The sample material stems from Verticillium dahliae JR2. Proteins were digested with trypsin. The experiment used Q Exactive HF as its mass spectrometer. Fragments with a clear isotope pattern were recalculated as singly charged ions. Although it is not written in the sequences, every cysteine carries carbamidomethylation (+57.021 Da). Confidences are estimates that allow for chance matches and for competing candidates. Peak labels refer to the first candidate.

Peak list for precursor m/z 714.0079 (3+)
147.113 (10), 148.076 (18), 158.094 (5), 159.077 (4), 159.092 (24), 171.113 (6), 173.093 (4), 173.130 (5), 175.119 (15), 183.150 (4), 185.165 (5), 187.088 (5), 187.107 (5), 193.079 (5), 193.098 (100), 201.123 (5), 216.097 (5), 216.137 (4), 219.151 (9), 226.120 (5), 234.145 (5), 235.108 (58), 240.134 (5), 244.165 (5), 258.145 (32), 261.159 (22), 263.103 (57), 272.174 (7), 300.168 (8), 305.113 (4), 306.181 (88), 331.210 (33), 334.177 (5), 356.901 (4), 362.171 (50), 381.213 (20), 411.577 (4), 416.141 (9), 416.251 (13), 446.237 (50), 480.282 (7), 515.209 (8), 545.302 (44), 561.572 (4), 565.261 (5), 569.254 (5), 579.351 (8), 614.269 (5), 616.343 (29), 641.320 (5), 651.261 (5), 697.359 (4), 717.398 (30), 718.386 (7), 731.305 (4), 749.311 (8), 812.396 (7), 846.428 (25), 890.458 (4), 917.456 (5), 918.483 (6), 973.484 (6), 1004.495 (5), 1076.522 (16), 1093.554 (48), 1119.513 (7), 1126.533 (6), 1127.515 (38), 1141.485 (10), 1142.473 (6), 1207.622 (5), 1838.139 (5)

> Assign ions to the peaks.
y_1-NH3 at 158.094; y_1 at 175.119; a_2 at 235.108; b_2 at 263.103; y_3 at 331.210; a_3 at 334.177; b_3 at 362.171; y_4 at 446.237; y_5 at 545.302; y_6 at 616.343; y_7 at 717.398; y_8 at 846.428; y_9 at 917.456; y_10 at 1004.495; y_11 at 1119.513

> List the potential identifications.
DFVLTTTNEDSAETAVN(+0.98)GVR (99%)

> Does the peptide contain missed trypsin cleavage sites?
Zero missed sites.

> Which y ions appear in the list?
y1, y3, y4, y5, y6, y7, y8, y9, y10 and y11.

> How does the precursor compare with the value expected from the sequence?
Calc. m/z 714.0062, error +2.4 ppm.